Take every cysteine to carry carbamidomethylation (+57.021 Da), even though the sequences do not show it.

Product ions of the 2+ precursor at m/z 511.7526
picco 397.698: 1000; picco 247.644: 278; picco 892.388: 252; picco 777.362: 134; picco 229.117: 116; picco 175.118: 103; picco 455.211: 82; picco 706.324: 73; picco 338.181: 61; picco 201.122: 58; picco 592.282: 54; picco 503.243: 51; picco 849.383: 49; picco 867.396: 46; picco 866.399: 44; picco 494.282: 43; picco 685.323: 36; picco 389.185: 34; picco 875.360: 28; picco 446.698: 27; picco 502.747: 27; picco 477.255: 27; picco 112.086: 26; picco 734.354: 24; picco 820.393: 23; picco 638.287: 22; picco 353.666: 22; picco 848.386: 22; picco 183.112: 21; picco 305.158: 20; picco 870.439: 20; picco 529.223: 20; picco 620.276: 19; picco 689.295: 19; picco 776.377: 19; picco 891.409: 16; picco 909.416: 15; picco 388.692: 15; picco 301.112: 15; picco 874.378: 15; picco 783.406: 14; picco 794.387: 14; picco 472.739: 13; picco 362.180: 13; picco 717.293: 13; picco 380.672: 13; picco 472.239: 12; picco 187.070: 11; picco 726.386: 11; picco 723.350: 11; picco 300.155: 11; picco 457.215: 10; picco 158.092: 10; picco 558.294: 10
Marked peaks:
imm R-NH3: 112.086
y1-NH3: 158.092
y1: 175.118
internal DA: 187.070
a2: 201.122
b2: 229.117
b3: 300.155
internal DAN: 301.112
y4++: 305.158
y2: 338.181
y5-NH3++: 353.666
y5++: 362.180
y6-H2O++: 388.692
y6-NH3++: 389.185
y6++: 397.698
y7-NH3++: 446.698
y7++: 455.211
internal ANDR: 457.215
y3-NH3: 477.255
y3: 494.282
precursor-H2O++: 502.747
precursor-NH3++: 503.243
b5: 529.223
y4-NH3: 592.282
b6: 685.323
y5-NH3: 706.324
y5: 723.350
y6-H2O: 776.377
y6-NH3: 777.362
y6: 794.387
a7: 820.393
b7: 848.386
y7-H2O: 891.409
y7-NH3: 892.388
y7: 909.416
Candidate peptides: {"IDANDRYR": "secure, 99%"}
Matched intensity: 79% | Backbone bonds with an ion: 7 of 7 | Taxon: Flavobacterium johnsoniae | Neutral mass: 1021.491 Da | Order not fixed by the main ion series: none

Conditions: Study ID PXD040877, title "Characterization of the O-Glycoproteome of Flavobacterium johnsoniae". The sample material stems from Flavobacterium johnsoniae UW101. Conditions of this sample: strain: UW101; extract: SDS-PAGE gel bands, trypsin digest. Protease: trypsin. Mass spectrometer: Orbitrap Fusion Lumos.